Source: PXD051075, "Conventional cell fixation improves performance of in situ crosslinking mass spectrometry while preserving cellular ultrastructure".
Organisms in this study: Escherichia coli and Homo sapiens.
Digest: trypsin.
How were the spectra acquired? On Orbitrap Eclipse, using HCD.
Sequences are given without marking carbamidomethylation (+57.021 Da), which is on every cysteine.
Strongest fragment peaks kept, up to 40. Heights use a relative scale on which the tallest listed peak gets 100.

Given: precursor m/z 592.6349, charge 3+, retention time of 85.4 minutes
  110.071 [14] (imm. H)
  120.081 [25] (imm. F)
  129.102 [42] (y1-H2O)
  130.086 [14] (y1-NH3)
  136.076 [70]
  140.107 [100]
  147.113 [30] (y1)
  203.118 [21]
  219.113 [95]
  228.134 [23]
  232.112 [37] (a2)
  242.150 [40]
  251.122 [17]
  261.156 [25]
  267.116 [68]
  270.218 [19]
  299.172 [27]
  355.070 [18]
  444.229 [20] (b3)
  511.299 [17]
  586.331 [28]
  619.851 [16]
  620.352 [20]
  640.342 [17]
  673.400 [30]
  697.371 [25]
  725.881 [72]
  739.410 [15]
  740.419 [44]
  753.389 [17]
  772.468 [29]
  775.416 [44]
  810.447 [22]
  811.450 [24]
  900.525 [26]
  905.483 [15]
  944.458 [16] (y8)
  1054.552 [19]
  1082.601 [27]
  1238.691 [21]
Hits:
- CVK[Propionyl]IFQGNVHNFEK (0.40)
Measured neutral mass: 1774.883 Da